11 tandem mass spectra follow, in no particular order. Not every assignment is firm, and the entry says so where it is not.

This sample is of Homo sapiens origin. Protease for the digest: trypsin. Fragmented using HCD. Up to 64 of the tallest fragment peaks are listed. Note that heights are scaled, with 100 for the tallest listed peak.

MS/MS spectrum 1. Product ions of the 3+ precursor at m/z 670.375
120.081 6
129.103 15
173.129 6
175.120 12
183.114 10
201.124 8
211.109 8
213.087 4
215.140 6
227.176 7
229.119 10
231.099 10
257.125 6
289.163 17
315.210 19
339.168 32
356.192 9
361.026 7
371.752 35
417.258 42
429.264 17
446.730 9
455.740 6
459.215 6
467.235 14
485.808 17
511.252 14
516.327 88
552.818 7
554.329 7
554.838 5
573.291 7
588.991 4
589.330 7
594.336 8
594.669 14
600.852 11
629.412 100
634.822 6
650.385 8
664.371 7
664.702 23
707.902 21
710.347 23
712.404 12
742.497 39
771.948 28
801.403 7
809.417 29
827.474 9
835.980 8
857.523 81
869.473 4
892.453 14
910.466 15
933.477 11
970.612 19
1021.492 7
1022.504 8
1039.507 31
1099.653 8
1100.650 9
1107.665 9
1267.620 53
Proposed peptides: {"[Gln->pyro-Glu]-QVQQKDVTEIDILVKNR": "confident"}
Modified residues: cyclisation to pyroglutamate on the N-terminus
Monoisotopic mass: 2008.0953 Da
Measured neutral mass: 2008.103 Da
Interpreted peaks:
120.081 6 unknown
129.103 15 unknown
173.129 6 internal VT-28
175.120 12 y1
183.114 10 a2
201.124 8 internal VT
211.109 8 b2
213.087 4 internal TE-18
215.140 6 unknown
227.176 7 internal IL
229.119 10 internal ID
231.099 10 internal TE
257.125 6 internal QQ
289.163 17 y2
315.210 19 y5^2
339.168 32 b3
356.192 9 internal VQQ
361.026 7 unknown
371.752 35 y6^2
417.258 42 y3
429.264 17 y7^2
446.730 9 b8-18^2
455.740 6 b8^2
459.215 6 unknown
467.235 14 unknown
485.808 17 y8^2
511.252 14 b9-18^2
516.327 88 y4
552.818 7 unknown
554.329 7 unknown
554.838 5 unknown
573.291 7 unknown
588.991 4 unknown
589.330 7 unknown
594.336 8 unknown
594.669 14 unknown
600.852 11 y10^2
629.412 100 y5
634.822 6 unknown
650.385 8 y11^2
664.371 7 parent-18^3
664.702 23 parent-17^3
707.902 21 y12^2
710.347 23 b6
712.404 12 unknown
742.497 39 y6
771.948 28 y13^2
801.403 7 unknown
809.417 29 b7
827.474 9 unknown
835.980 8 y14^2
857.523 81 y7
869.473 4 unknown
892.453 14 b8-18
910.466 15 b8
933.477 11 unknown
970.612 19 y8
1021.492 7 b9-18
1022.504 8 b9-18 iso1
1039.507 31 b9
1099.653 8 y9
1100.650 9 y9 iso1
1107.665 9 unknown
1267.620 53 b11

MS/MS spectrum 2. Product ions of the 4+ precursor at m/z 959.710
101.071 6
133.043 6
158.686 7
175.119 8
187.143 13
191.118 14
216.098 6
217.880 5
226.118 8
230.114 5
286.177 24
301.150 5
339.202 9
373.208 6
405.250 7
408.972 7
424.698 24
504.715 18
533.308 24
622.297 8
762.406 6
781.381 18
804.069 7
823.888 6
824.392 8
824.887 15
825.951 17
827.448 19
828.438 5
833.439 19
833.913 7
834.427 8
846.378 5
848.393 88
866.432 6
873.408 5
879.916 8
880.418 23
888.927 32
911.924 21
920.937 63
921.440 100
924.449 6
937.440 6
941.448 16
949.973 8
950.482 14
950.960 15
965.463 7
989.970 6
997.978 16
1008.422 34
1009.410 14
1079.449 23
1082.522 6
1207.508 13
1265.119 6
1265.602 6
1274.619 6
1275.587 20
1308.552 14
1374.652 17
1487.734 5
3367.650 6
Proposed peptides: {"AFPQLGGRPGPEGEGSLESQPPPLQTQAC[Carbamidomethyl]PESSC[Carbamidomethyl]LR picked at isotope +1": "probable"}
Modified residues: carbamidomethylation on C29 and carbamidomethylation on C34
Monoisotopic mass: 3833.8101 Da
Measured neutral mass: 3834.811 Da (M+1 peak)
Interpreted peaks:
101.071 6 imm. Q
133.043 6 imm. C(cam)
158.686 7 unknown
175.119 8 y1
187.143 13 unknown
191.118 14 a2
216.098 6 unknown
217.880 5 unknown
226.118 8 unknown
230.114 5 unknown
286.177 24 unknown
301.150 5 internal TQA
339.202 9 internal PQL
373.208 6 unknown
405.250 7 internal PPPL
408.972 7 unknown
424.698 24 y7^2
504.715 18 y8^2
533.308 24 internal PPPLQ
622.297 8 y5
762.406 6 unknown
781.381 18 unknown
804.069 7 unknown
823.888 6 y14^2
824.392 8 y14^2 iso1
824.887 15 unknown
825.951 17 unknown
827.448 19 b8
828.438 5 unknown
833.439 19 unknown
833.913 7 unknown
834.427 8 unknown
846.378 5 unknown
848.393 88 y7
866.432 6 unknown
873.408 5 unknown
879.916 8 unknown
880.418 23 unknown
888.927 32 unknown
911.924 21 y16-18^2
920.937 63 y16^2
921.440 100 y16^2 iso1
924.449 6 unknown
937.440 6 unknown
941.448 16 unknown
949.973 8 unknown
950.482 14 unknown
950.960 15 unknown
965.463 7 unknown
989.970 6 unknown
997.978 16 b20^2
1008.422 34 y8
1009.410 14 unknown
1079.449 23 y9
1082.522 6 unknown
1207.508 13 y10
1265.119 6 unknown
1265.602 6 unknown
1274.619 6 unknown
1275.587 20 unknown
1308.552 14 y11
1374.652 17 unknown
1487.734 5 unknown
3367.650 6 unknown

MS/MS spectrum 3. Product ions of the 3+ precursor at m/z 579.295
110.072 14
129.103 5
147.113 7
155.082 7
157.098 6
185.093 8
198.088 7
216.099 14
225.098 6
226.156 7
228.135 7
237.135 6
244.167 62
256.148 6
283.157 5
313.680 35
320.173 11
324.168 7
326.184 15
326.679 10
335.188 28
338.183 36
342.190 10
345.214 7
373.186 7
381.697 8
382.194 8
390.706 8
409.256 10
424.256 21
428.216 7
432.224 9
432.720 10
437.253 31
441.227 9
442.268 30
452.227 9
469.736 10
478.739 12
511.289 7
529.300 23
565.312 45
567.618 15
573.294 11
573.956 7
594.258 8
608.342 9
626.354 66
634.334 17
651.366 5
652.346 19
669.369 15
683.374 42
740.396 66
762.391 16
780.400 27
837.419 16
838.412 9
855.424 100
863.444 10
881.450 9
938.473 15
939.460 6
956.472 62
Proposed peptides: {"LSHVQSQTN[Deamidated]GGPSPTPK": "confident"}
Modified residues: deamidation on N9
Monoisotopic mass: 1734.8537 Da
Measured neutral mass: 1734.863 Da
Interpreted peaks:
110.072 14 imm. H
129.103 5 y1-18
147.113 7 y1
155.082 7 internal GP
157.098 6 internal PS-28
185.093 8 internal PS
198.088 7 internal QS-18
216.099 14 internal QS
225.098 6 internal SH
226.156 7 y2-18
228.135 7 internal VQ
237.135 6 internal HV
244.167 62 y2
256.148 6 y5-18^2
283.157 5 b5^2
313.680 35 y6^2
320.173 11 b3-18
324.168 7 internal SHV
326.184 15 unknown
326.679 10 b6^2
335.188 28 unknown
338.183 36 b3
342.190 10 y7^2
345.214 7 y3
373.186 7 unknown
381.697 8 b7-18^2
382.194 8 b7-17^2
390.706 8 b7^2
409.256 10 a4
424.256 21 y4-18
428.216 7 y9^2
432.224 9 b8-18^2
432.720 10 b8-17^2
437.253 31 b4
441.227 9 b8^2
442.268 30 y4
452.227 9 internal SHVQ
469.736 10 y10-18^2
478.739 12 y10^2
511.289 7 y5-18
529.300 23 y5
565.312 45 b5
567.618 15 unknown
573.294 11 parent-18^3
573.956 7 unknown
594.258 8 unknown
608.342 9 y6-18
626.354 66 y6
634.334 17 b6-18
651.366 5 unknown
652.346 19 b6
669.369 15 unknown
683.374 42 y7
740.396 66 y8
762.391 16 b7-18
780.400 27 b7
837.419 16 y9-18
838.412 9 unknown
855.424 100 y9
863.444 10 b8-18
881.450 9 b8
938.473 15 unknown
939.460 6 unknown
956.472 62 y10

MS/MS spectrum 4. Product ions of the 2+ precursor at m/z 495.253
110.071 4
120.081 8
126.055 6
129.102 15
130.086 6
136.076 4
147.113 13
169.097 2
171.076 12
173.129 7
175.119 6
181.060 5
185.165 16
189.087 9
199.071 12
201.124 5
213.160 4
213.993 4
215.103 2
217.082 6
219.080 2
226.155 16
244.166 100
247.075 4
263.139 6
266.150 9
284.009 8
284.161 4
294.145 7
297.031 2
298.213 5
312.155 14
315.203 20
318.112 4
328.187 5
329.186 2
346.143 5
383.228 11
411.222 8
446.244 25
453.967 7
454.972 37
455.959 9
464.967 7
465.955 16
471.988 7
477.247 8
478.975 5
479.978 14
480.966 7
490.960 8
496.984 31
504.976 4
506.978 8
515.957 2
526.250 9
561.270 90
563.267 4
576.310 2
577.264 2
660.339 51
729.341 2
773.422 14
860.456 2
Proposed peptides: {"Q[Deamidated]SLVDMAPK": "confident"}
Modified residues: deamidation on Q1
Monoisotopic mass: 988.4899 Da
Measured neutral mass: 988.491 Da
Interpreted peaks:
110.071 4 unknown
120.081 8 unknown
126.055 6 unknown
129.102 15 y1-18
130.086 6 y1-17
136.076 4 unknown
147.113 13 y1
169.097 2 internal AP
171.076 12 unknown
173.129 7 internal SL-28
175.119 6 unknown
181.060 5 unknown
185.165 16 internal LV-28
189.087 9 a2
199.071 12 b2-18
201.124 5 internal SL
213.160 4 internal LV
213.993 4 unknown
215.103 2 internal VD
217.082 6 b2
219.080 2 internal DM-28
226.155 16 y2-18
244.166 100 y2
247.075 4 internal DM
263.139 6 unknown
266.150 9 unknown
284.009 8 unknown
284.161 4 unknown
294.145 7 unknown
297.031 2 unknown
298.213 5 unknown
312.155 14 b3-18
315.203 20 y3
318.112 4 internal DMA
328.187 5 internal LVD
329.186 2 unknown
346.143 5 internal VDM
383.228 11 unknown
411.222 8 b4-18
446.244 25 y4
453.967 7 unknown
454.972 37 unknown
455.959 9 unknown
464.967 7 unknown
465.955 16 unknown
471.988 7 unknown
477.247 8 unknown
478.975 5 unknown
479.978 14 unknown
480.966 7 unknown
490.960 8 unknown
496.984 31 unknown
504.976 4 unknown
506.978 8 unknown
515.957 2 unknown
526.250 9 b5-18
561.270 90 y5
563.267 4 unknown
576.310 2 unknown
577.264 2 unknown
660.339 51 y6
729.341 2 unknown
773.422 14 y7
860.456 2 y8

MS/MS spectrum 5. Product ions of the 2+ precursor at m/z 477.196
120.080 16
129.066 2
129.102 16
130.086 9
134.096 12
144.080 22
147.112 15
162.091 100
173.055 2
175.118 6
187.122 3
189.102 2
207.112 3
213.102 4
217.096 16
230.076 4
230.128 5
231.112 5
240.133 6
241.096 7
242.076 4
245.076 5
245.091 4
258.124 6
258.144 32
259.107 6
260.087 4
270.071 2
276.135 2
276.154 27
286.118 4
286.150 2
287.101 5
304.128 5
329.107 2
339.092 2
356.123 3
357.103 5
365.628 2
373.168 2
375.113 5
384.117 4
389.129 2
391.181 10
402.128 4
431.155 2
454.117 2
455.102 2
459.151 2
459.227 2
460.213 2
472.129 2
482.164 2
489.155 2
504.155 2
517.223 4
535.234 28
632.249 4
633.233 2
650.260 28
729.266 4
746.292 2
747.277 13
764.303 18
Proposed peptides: {"[Acetyl]-FNDGSDEK": "confident"}
Modified residues: acetylation on the N-terminus
Monoisotopic mass: 952.3774 Da
Measured neutral mass: 952.377 Da
Interpreted peaks:
120.080 16 imm. F
129.066 2 unknown
129.102 16 y1-18
130.086 9 y1-17
134.096 12 unknown
144.080 22 unknown
147.112 15 y1
162.091 100 a1
173.055 2 internal DG
175.118 6 unknown
187.122 3 unknown
189.102 2 unknown
207.112 3 unknown
213.102 4 unknown
217.096 16 unknown
230.076 4 internal ND
230.128 5 unknown
231.112 5 unknown
240.133 6 unknown
241.096 7 unknown
242.076 4 internal DGS-18
245.076 5 internal DE
245.091 4 unknown
258.124 6 unknown
258.144 32 y2-18
259.107 6 unknown
260.087 4 internal DGS
270.071 2 unknown
276.135 2 a2
276.154 27 y2
286.118 4 b2-18
286.150 2 unknown
287.101 5 b2-17
304.128 5 b2
329.107 2 unknown
339.092 2 unknown
356.123 3 unknown
357.103 5 unknown
365.628 2 unknown
373.168 2 y3-18
375.113 5 internal DGSD
384.117 4 unknown
389.129 2 internal GSDE
391.181 10 y3
402.128 4 b3-17
431.155 2 unknown
454.117 2 unknown
455.102 2 unknown
459.151 2 b4-17
459.227 2 unknown
460.213 2 unknown
472.129 2 unknown
482.164 2 unknown
489.155 2 unknown
504.155 2 unknown
517.223 4 y5-18
535.234 28 y5
632.249 4 y6-18
633.233 2 y6-17
650.260 28 y6
729.266 4 unknown
746.292 2 y7-18
747.277 13 y7-17
764.303 18 y7

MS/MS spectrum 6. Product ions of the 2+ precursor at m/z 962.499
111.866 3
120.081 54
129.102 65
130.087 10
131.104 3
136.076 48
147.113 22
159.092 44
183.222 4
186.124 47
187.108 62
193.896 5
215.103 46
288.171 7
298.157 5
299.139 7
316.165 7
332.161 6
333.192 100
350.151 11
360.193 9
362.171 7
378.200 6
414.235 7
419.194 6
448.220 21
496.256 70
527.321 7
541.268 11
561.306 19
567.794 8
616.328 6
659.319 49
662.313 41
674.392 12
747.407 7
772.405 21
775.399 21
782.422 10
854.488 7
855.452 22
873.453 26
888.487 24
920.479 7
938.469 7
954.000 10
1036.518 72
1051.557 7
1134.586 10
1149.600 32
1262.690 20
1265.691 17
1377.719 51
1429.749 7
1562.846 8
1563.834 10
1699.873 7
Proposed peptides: {"DVFGKDLIYTLYYWK": "confident"}
Modified residues: none
Monoisotopic mass: 1922.9818 Da
Measured neutral mass: 1922.983 Da
Interpreted peaks:
111.866 3 unknown
120.081 54 imm. F
129.102 65 y1-18
130.087 10 y1-17
131.104 3 unknown
136.076 48 imm. Y
147.113 22 y1
159.092 44 imm. W
183.222 4 unknown
186.124 47 internal GK
187.108 62 a2
193.896 5 unknown
215.103 46 b2
288.171 7 unknown
298.157 5 unknown
299.139 7 unknown
316.165 7 y2-17
332.161 6 unknown
333.192 100 y2
350.151 11 internal YW
360.193 9 unknown
362.171 7 b3
378.200 6 unknown
414.235 7 internal GKDL
419.194 6 b4
448.220 21 internal FGKD
496.256 70 y3
527.321 7 unknown
541.268 11 internal YTLY
561.306 19 unknown
567.794 8 b10-18^2
616.328 6 unknown
659.319 49 y4
662.313 41 b6
674.392 12 unknown
747.407 7 a7
772.405 21 y5
775.399 21 b7
782.422 10 unknown
854.488 7 unknown
855.452 22 y13^2
873.453 26 y6
888.487 24 b8
920.479 7 unknown
938.469 7 unknown
954.000 10 parent-17^2
1036.518 72 y7
1051.557 7 b9
1134.586 10 b10-18
1149.600 32 y8
1262.690 20 y9
1265.691 17 b11
1377.719 51 y10
1429.749 7 unknown
1562.846 8 y12
1563.834 10 unknown
1699.873 7 unknown

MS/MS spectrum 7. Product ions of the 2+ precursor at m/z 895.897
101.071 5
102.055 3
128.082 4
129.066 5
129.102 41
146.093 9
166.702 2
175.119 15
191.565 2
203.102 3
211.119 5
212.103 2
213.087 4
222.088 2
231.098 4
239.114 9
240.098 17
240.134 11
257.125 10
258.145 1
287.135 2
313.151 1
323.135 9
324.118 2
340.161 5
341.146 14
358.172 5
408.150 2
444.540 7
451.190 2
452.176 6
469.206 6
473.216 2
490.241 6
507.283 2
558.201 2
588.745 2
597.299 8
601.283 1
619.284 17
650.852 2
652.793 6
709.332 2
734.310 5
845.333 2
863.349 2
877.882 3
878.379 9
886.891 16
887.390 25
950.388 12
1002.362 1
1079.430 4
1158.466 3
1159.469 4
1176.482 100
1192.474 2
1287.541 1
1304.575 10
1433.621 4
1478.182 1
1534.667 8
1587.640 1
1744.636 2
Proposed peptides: {"QQTEKPESEDEWER": "confident"}
Modified residues: none
Monoisotopic mass: 1789.7755 Da
Measured neutral mass: 1789.779 Da
Interpreted peaks:
101.071 5 a1
102.055 3 imm. E
128.082 4 unknown
129.066 5 unknown
129.102 41 unknown
146.093 9 unknown
166.702 2 unknown
175.119 15 y1
191.565 2 unknown
203.102 3 internal TE-28
211.119 5 unknown
212.103 2 unknown
213.087 4 internal TE-18
222.088 2 unknown
231.098 4 internal TE
239.114 9 b2-18
240.098 17 b2-17
240.134 11 internal EK-18
257.125 10 b2
258.145 1 internal EK
287.135 2 y2-17
313.151 1 unknown
323.135 9 unknown
324.118 2 unknown
340.161 5 b3-18
341.146 14 b3-17
358.172 5 b3
408.150 2 unknown
444.540 7 unknown
451.190 2 unknown
452.176 6 unknown
469.206 6 b4-18
473.216 2 y3-17
490.241 6 y3
507.283 2 unknown
558.201 2 internal PESED
588.745 2 y9^2
597.299 8 b5-18
601.283 1 unknown
619.284 17 y4
650.852 2 unknown
652.793 6 y10^2
709.332 2 unknown
734.310 5 y5
845.333 2 unknown
863.349 2 y6
877.882 3 unknown
878.379 9 unknown
886.891 16 parent-18^2
887.390 25 parent-17^2
950.388 12 y7
1002.362 1 unknown
1079.430 4 y8
1158.466 3 y9-18
1159.469 4 y9-18 iso1
1176.482 100 y9
1192.474 2 unknown
1287.541 1 y10-17
1304.575 10 y10
1433.621 4 y11
1478.182 1 unknown
1534.667 8 y12
1587.640 1 unknown
1744.636 2 unknown

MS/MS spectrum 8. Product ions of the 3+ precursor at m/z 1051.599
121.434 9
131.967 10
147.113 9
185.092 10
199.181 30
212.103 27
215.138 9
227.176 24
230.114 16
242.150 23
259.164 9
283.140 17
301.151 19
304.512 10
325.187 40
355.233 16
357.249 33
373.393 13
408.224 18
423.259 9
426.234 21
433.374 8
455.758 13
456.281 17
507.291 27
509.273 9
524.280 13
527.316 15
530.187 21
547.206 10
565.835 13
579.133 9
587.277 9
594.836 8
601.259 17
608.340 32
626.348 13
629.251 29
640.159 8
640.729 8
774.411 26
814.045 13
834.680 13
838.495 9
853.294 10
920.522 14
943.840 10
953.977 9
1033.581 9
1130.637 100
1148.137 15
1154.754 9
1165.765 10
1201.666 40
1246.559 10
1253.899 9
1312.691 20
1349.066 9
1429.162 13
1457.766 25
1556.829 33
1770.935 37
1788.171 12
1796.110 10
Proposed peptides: {"IIQTAQTTPVQTVTIVQQAPLGQHQLPIK picked at isotope +1": "likely"}
Measured neutral mass: 3151.775 Da (M+1 peak)
Interpreted peaks:
121.434 9 unknown
131.967 10 unknown
147.113 9 y1
185.092 10 unknown
199.181 30 a2
212.103 27 unknown
215.138 9 unknown
227.176 24 b2
230.114 16 unknown
242.150 23 unknown
259.164 9 unknown
283.140 17 unknown
301.151 19 unknown
304.512 10 unknown
325.187 40 unknown
355.233 16 b3
357.249 33 y3
373.393 13 unknown
408.224 18 unknown
423.259 9 unknown
426.234 21 unknown
433.374 8 unknown
455.758 13 unknown
456.281 17 b4
507.291 27 unknown
509.273 9 unknown
524.280 13 unknown
527.316 15 b5
530.187 21 unknown
547.206 10 unknown
565.835 13 y10^2
579.133 9 unknown
587.277 9 unknown
594.836 8 unknown
601.259 17 unknown
608.340 32 unknown
626.348 13 unknown
629.251 29 unknown
640.159 8 unknown
640.729 8 unknown
774.411 26 unknown
814.045 13 unknown
834.680 13 unknown
838.495 9 unknown
853.294 10 unknown
920.522 14 y8
943.840 10 unknown
953.977 9 unknown
1033.581 9 unknown
1130.637 100 unknown
1148.137 15 unknown
1154.754 9 unknown
1165.765 10 unknown
1201.666 40 unknown
1246.559 10 unknown
1253.899 9 unknown
1312.691 20 unknown
1349.066 9 unknown
1429.162 13 unknown
1457.766 25 unknown
1556.829 33 unknown
1770.935 37 unknown
1788.171 12 unknown
1796.110 10 unknown

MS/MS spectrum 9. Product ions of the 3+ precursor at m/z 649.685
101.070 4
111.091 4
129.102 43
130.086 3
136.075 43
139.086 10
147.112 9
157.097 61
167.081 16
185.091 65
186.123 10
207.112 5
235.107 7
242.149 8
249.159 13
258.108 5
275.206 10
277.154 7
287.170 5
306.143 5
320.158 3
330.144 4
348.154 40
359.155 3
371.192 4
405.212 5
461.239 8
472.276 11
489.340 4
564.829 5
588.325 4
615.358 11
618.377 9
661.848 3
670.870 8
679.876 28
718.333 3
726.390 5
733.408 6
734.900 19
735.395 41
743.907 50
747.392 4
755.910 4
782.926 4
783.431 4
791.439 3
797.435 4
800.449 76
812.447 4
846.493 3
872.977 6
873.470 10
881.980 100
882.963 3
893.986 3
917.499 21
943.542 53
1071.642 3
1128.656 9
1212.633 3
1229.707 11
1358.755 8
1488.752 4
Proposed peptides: {"[Acetyl]-AAYLQETGKPLDETLKK": "confident"}
Modified residues: acetylation on the N-terminus
Monoisotopic mass: 1946.0361 Da
Measured neutral mass: 1946.033 Da
Interpreted peaks:
101.070 4 imm. Q
111.091 4 unknown
129.102 43 y1-18
130.086 3 y1-17
136.075 43 imm. Y
139.086 10 unknown
147.112 9 y1
157.097 61 a2
167.081 16 b2-18
185.091 65 b2
186.123 10 internal GK
207.112 5 internal AY-28
235.107 7 internal AY
242.149 8 internal LQ
249.159 13 internal YL-28
258.108 5 internal QE
275.206 10 y2
277.154 7 internal YL
287.170 5 internal TGK
306.143 5 unknown
320.158 3 a3
330.144 4 b3-18
348.154 40 b3
359.155 3 internal QET
371.192 4 internal LQE
405.212 5 internal YLQ
461.239 8 b4
472.276 11 y8^2
489.340 4 y4
564.829 5 y10^2
588.325 4 y15^3
615.358 11 y11^2
618.377 9 y5
661.848 3 unknown
670.870 8 y12-18^2
679.876 28 y12^2
718.333 3 b6
726.390 5 unknown
733.408 6 y6
734.900 19 y13-18^2
735.395 41 y13-17^2
743.907 50 y13^2
747.392 4 unknown
755.910 4 unknown
782.926 4 unknown
783.431 4 unknown
791.439 3 y14-18^2
797.435 4 unknown
800.449 76 y14^2
812.447 4 unknown
846.493 3 y7
872.977 6 y15-18^2
873.470 10 y15-17^2
881.980 100 y15^2
882.963 3 unknown
893.986 3 unknown
917.499 21 y16^2
943.542 53 y8
1071.642 3 y9
1128.656 9 y10
1212.633 3 unknown
1229.707 11 y11
1358.755 8 y12
1488.752 4 unknown

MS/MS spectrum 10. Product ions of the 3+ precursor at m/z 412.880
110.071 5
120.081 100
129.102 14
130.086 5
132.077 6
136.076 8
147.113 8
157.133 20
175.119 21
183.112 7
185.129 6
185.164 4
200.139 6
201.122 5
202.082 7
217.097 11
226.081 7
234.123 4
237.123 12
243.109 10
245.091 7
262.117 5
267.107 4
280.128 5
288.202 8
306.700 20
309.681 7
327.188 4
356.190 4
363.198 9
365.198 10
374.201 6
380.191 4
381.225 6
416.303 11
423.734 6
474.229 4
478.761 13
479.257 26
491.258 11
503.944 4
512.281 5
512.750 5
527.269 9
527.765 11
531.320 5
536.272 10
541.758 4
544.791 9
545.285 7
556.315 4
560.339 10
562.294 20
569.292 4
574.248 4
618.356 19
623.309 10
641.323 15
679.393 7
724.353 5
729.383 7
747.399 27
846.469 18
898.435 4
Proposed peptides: {"FNQ[Deamidated]VESDKLR": "likely", "FNQVESDKLR picked at isotope +1": "unlikely", "FN[Deamidated]QVESDKLR": "unlikely"}
Measured neutral mass: 1235.618 Da
Interpreted peaks, assuming the first:
110.071 5 unknown
120.081 100 imm. F
129.102 14 unknown
130.086 5 unknown
132.077 6 unknown
136.076 8 unknown
147.113 8 unknown
157.133 20 unknown
175.119 21 y1
183.112 7 unknown
185.129 6 unknown
185.164 4 unknown
200.139 6 y3-17^2
201.122 5 unknown
202.082 7 unknown
217.097 11 unknown
226.081 7 unknown
234.123 4 a2
237.123 12 unknown
243.109 10 unknown
245.091 7 b2-17
262.117 5 b2
267.107 4 unknown
280.128 5 unknown
288.202 8 y2
306.700 20 unknown
309.681 7 y5^2
327.188 4 unknown
356.190 4 unknown
363.198 9 unknown
365.198 10 y6-18^2
374.201 6 y6^2
380.191 4 unknown
381.225 6 unknown
416.303 11 y3
423.734 6 y7^2
474.229 4 unknown
478.761 13 unknown
479.257 26 y8-18^2
491.258 11 unknown
503.944 4 unknown
512.281 5 unknown
512.750 5 unknown
527.269 9 unknown
527.765 11 unknown
531.320 5 y4
536.272 10 y9-18^2
541.758 4 unknown
544.791 9 unknown
545.285 7 y9^2
556.315 4 unknown
560.339 10 unknown
562.294 20 unknown
569.292 4 unknown
574.248 4 unknown
618.356 19 y5
623.309 10 unknown
641.323 15 unknown
679.393 7 unknown
724.353 5 unknown
729.383 7 y6-18
747.399 27 y6
846.469 18 y7
898.435 4 unknown

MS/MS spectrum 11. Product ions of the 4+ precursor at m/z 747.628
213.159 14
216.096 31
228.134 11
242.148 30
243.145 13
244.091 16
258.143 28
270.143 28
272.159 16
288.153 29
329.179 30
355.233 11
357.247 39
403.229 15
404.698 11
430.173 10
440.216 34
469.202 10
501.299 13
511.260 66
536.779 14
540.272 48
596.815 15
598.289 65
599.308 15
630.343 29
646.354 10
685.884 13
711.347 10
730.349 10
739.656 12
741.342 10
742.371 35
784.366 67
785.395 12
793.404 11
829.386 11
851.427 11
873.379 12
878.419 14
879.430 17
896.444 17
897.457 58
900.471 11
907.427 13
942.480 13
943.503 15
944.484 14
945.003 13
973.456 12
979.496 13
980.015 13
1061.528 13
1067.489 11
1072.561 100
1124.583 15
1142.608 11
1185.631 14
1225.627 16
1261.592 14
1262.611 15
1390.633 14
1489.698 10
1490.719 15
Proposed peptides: {"SALQSINEWAAQ[Deamidated]TTDGKLPEVTKDVER": "likely", "SALQSIN[Deamidated]EWAAQTTDGKLPEVTKDVER": "unlikely"}
Measured neutral mass: 2986.483 Da
Interpreted peaks, assuming the first:
213.159 14 unknown
216.096 31 unknown
228.134 11 unknown
242.148 30 unknown
243.145 13 unknown
244.091 16 unknown
258.143 28 unknown
270.143 28 unknown
272.159 16 b3
288.153 29 unknown
329.179 30 unknown
355.233 11 unknown
357.247 39 unknown
403.229 15 y3
404.698 11 unknown
430.173 10 unknown
440.216 34 unknown
469.202 10 unknown
501.299 13 unknown
511.260 66 unknown
536.779 14 y9^2
540.272 48 unknown
596.815 15 unknown
598.289 65 unknown
599.308 15 unknown
630.343 29 unknown
646.354 10 y5
685.884 13 y12^2
711.347 10 unknown
730.349 10 unknown
739.656 12 unknown
741.342 10 unknown
742.371 35 unknown
784.366 67 unknown
785.395 12 y14-17^2
793.404 11 unknown
829.386 11 unknown
851.427 11 unknown
873.379 12 unknown
878.419 14 unknown
879.430 17 unknown
896.444 17 unknown
897.457 58 unknown
900.471 11 y16-17^2
907.427 13 unknown
942.480 13 unknown
943.503 15 unknown
944.484 14 y17^2
945.003 13 unknown
973.456 12 unknown
979.496 13 unknown
980.015 13 y18^2
1061.528 13 unknown
1067.489 11 unknown
1072.561 100 y9
1124.583 15 unknown
1142.608 11 unknown
1185.631 14 y10
1225.627 16 unknown
1261.592 14 unknown
1262.611 15 unknown
1390.633 14 unknown
1489.698 10 unknown
1490.719 15 unknown